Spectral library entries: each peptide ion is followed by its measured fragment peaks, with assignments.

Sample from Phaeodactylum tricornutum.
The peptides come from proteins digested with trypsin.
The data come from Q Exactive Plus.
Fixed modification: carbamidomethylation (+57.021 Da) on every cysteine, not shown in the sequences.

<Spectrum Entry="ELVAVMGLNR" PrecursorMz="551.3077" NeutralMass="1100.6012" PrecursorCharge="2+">
<productMz>84.045 84.081 86.097 87.056 88.039 99.485 101.071 102.055 110.071 112.087 114.102 115.087 117.066 120.081 127.087 129.065 129.102 130.065 130.086 136.075 141.065 141.102 143.117 144.076 147.112 157.133 158.092 159.076 159.091 167.117 171.112 172.071 173.092 173.128 175.118 183.112 183.149 185.128 185.164 187.070 187.106 187.143 193.096 197.128 198.087 199.180 201.122 202.082 211.143 212.139 215.138 215.160 217.135 221.091 225.122 229.118 230.149 233.164 235.107 240.133 242.185 243.133 251.641 258.144 270.180 272.134 283.141 284.194 288.202 294.182 296.197 300.155 324.191 342.201 353.126 395.227 399.235 400.180 400.230 405.218 413.236 413.721 459.266 470.332 485.252 502.276 573.278 590.305 626.397 689.372 690.385 691.378 699.382 755.431 760.409 819.442 859.478 861.470 868.523 932.513</productMz>
<h>141 124 999 126 18 21 53 92 68 48 23 12 31 230 12 24 214 21 59 222 11 34 144 28 96 30 35 20 36 12 131 73 11 59 146 24 28 54 27 11 25 12 19 80 12 33 38 12 14 24 344 12 28 12 54 30 65 34 28 13 20 230 20 27 12 29 11 12 33 12 35 24 130 47 22 56 22 28 12 14 25 13 128 35 12 89 21 245 37 150 91 22 32 34 278 42 116 12 39 13</h>
<ion>"E-H2O immonium" "" "L/I immonium" "N immonium" "" "" "" "a1" "" "R-NH3 immonium" "" "" "" "" "" "" "" "" "" "" "" "" "VA-CO internal" "" "" "" "y1-NH3" "" "" "" "VA internal" "" "" "" "y1" "" "" "" "" "" "" "" "" "" "" "" "" "" "" "" "a2" "" "" "" "b2-H2O" "" "" "" "" "" "" "b2" "" "" "VAV internal" "y2-NH3" "" "LVA internal" "" "" "" "" "b3-H2O" "b3" "" "b4-H2O" "" "" "" "" "b4" "" "y4" "" "" "" "y5-NH3" "y5" "" "y6" "" "" "" "" "y7" "" "y8" "" "" ""</ion>
</Spectrum>
Match confidence: 99%

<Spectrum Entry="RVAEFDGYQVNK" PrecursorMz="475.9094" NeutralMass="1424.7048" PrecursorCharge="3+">
<productMz>101.071 102.055 103.054 110.072 112.087 115.087 119.049 120.081 127.050 129.066 129.102 130.050 130.086 136.076 143.118 147.113 157.108 157.133 158.092 159.076 159.092 159.112 167.092 169.133 170.060 171.112 173.056 173.128 175.119 181.096 182.128 183.112 185.164 187.143 193.097 197.129 200.139 201.124 209.091 210.123 211.156 214.118 215.138 217.082 221.091 226.118 228.134 228.182 231.112 239.151 243.147 244.129 256.176 258.143 261.155 263.102 290.113 292.129 299.218 322.186 324.167 325.154 327.213 349.150 353.147 360.224 401.214 411.235 428.261 436.231 437.182 439.230 453.243 456.256 470.272 471.255 488.283 523.260 529.310 557.319 575.331 585.314 603.324 606.336 644.321 646.365 651.346 686.321 687.324 701.333 708.364 718.350 730.359 757.351 775.372 785.389 786.392 823.392 892.432 910.441</productMz>
<h>135 86 30 169 35 23 41 999 27 31 428 22 120 685 226 188 32 26 38 30 66 77 24 25 31 26 22 34 154 29 28 54 48 22 161 32 41 29 37 24 35 28 26 23 37 123 37 30 49 23 24 75 58 24 232 71 89 45 67 29 22 21 199 68 23 126 27 22 184 63 43 27 28 622 63 168 79 24 78 41 82 50 153 64 21 23 42 44 52 21 83 110 33 23 165 23 42 36 23 31</h>
<ion>"Q immonium" "E immonium" "" "" "R-NH3 immonium" "" "" "b2-NH3^2" "" "" "y1-H2O" "" "y1-NH3" "Y immonium" "VA-CO internal" "y1" "" "" "" "" "" "" "" "" "" "VA internal" "DG internal" "" "" "" "" "" "" "" "GY-CO internal" "" "QV-CO internal" "" "" "" "" "VN internal" "" "" "GY internal" "" "QV internal" "a2" "" "b2-NH3" "" "y2-NH3" "b2" "" "y2" "FD internal" "" "YQ internal" "a3" "" "" "" "b3" "GYQ internal" "" "y3" "" "" "a4" "" "" "b4-NH3" "" "b4" "y4-H2O" "y4-NH3" "y4" "" "" "" "a5" "b5-H2O" "b5" "" "" "" "y5" "" "" "" "y6" "b6" "" "" "b7" "" "" "y7" "" ""</ion>
</Spectrum>
Match confidence: 99%